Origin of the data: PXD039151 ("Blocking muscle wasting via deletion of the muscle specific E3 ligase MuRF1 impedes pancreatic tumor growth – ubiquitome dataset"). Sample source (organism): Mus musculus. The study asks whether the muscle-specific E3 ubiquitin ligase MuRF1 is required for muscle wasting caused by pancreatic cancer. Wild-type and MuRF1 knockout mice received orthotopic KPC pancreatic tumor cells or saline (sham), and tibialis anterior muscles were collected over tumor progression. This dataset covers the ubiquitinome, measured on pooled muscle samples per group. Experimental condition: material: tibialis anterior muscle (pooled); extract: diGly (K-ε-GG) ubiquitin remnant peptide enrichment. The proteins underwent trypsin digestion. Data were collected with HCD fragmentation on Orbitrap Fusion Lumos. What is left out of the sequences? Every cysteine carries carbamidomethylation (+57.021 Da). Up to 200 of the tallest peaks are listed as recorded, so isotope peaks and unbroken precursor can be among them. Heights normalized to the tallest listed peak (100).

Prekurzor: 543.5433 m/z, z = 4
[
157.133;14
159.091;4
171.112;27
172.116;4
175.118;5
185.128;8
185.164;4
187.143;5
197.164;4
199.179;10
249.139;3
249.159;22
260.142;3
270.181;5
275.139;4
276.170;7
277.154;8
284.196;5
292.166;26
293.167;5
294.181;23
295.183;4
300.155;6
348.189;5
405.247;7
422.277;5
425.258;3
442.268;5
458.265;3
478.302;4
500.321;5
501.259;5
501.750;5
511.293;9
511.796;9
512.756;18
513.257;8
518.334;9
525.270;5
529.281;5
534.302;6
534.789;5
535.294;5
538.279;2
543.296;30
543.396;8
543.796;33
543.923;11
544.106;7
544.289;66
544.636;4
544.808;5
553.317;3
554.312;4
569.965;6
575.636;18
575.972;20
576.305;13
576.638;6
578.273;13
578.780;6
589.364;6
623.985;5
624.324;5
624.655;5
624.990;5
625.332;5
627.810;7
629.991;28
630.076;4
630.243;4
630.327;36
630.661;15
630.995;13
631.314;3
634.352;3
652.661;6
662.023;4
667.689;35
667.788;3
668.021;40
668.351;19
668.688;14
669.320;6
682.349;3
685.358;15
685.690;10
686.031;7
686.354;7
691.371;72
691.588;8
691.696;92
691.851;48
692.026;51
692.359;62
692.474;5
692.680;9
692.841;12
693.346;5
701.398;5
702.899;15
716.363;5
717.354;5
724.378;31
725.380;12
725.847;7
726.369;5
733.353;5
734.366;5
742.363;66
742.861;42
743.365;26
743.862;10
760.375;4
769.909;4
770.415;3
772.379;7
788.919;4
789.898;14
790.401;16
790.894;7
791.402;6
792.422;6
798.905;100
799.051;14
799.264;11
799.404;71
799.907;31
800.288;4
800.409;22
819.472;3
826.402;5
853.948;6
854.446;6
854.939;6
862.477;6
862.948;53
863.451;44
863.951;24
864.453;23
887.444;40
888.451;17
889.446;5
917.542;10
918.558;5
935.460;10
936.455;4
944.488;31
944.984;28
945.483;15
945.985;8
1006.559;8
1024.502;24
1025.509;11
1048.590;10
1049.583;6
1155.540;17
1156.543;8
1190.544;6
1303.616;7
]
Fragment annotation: 294.181 = y2 +FK; 422.277 = y3 +K; 553.317 = y4 +M; 724.378 = y6 +GN; 887.444 = y7 +Y; 1024.502 = y8 +H; 512.756 = y8^2; 1155.540 = y9 +M; 578.273 = y9^2; 627.810 = y10^2 +V; 691.851 = y12^2 +GA; 742.363 = y13^2 +T; 798.905 = y14^2 +L; 862.948 = y15^2 +K; 575.636 = y15^3; 944.488 = y16^2 +Y; 629.991 = y16^3; 667.689 = y17^3 +I; 691.371 = y18^3 +A; 171.112 = b2 +VA; 284.196 = b3 +I; 917.542 = b9; 276.170 = y2-H2O; 277.154 = y2-NH3; 405.247 = y3-NH3; 733.353 = y13-H2O^2; 789.898 = y14-H2O^2; 790.401 = y14-NH3^2; 853.948 = y15-H2O^2; 634.352 = b12-NH3^2; 157.133 = int. AI-CO; 185.128 = int. AI; 260.142 = int. MK; 292.166 = int. YK; 348.189 = int. AIY; 518.334 = int. IYKL; 172.116 = b2 M+1; 293.167 = int. YK M+1; 295.183 = y2 M+1; 513.257 = y8^2 M+1; 575.972 = y15^3 M+1; 576.305 = y15^3 M+2; 576.638 = y15^3 M+3; 578.780 = y9^2 M+1; 630.327 = y16^3 M+1; 630.661 = y16^3 M+2; 630.995 = y16^3 M+3; 668.021 = y17^3 M+1; 668.351 = y17^3 M+2; 668.688 = y17^3 M+3; 692.359 = y12^2 M+1; 725.380 = y6 M+1; 742.861 = y13^2 M+1; 743.365 = y13^2 M+2; 743.862 = y13^2 M+3; 799.404 = y14^2 M+1; 799.907 = y14^2 M+2; 800.409 = y14^2 M+3; 854.446 = y15-H2O^2 M+1; 863.451 = y15^2 M+1; 863.951 = y15^2 M+2; 864.453 = y15^2 M+3; 888.451 = y7 M+1; 889.446 = y7 M+2; 944.984 = y16^2 M+1; 945.483 = y16^2 M+2; 945.985 = y16^2 M+3; 1025.509 = y8 M+1; 1156.543 = y9 M+1
Best match: VAIYKLTGAVMHYGNMKFK [0.99]
PTMs: none
Cleavages seen: 15 of 18
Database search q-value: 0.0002
Precursor neutral mass: 2170.144 Da
Residues the ladder does not order: G8-A9, G14-N15, F18-K19